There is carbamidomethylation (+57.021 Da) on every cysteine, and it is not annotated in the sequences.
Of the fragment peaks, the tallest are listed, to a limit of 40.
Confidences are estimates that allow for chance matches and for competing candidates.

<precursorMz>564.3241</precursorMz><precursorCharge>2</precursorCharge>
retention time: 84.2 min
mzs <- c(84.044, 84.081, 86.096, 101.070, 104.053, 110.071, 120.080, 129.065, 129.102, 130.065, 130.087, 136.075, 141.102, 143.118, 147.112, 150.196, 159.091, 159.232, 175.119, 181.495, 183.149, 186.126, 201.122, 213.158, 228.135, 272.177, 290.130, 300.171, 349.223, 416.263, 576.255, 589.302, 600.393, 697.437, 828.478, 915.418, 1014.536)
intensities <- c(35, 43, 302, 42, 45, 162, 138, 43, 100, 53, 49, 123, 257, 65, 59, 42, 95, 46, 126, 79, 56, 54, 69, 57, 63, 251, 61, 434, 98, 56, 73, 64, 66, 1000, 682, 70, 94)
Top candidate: IWMPALIQR
Match confidence: 99%
Not ruled out: none found
Modifications: none
Molecular formula: C53H86N14O11S
Calculated monoisotopic mass: 1126.6321 Da
Explained intensity: 63%
Backbone bonds with an ion: 5 of 8
Protein match: Apicomplexan specific, related protein (TGME49_223790, S8G5H2)
Organism: Toxoplasma gondii
Observed mass: 1126.634 Da
Order taken from the database: I1-W2, A5-L6, I7-Q8
Marked peaks: 84.044 Imm-Q-NH3, 86.096 Imm-L/I, 101.070 Imm-Q, 104.053 Imm-M, 159.091 Imm-W, 175.119 y1, 272.177 a2, 300.171 b2, 349.223 y6^2, 416.263 y3, 600.393 y5, 697.437 y6, 828.478 y7

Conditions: The analysed material came from Toxoplasma gondii ME49. Bead-bound proteins boiled in reducing buffer, partly separated on 12% Bis-Tris gel, Coomassie-stained, excised, reduced, alkylated, trypsin-digested in gel; 2 h C18 nanoLC on Orbitrap Eclipse, data-dependent HCD MS2. The sample: strain: ME49; extract: in-gel tryptic digest. Cleavage enzyme: trypsin. The spectra were recorded on Orbitrap Eclipse.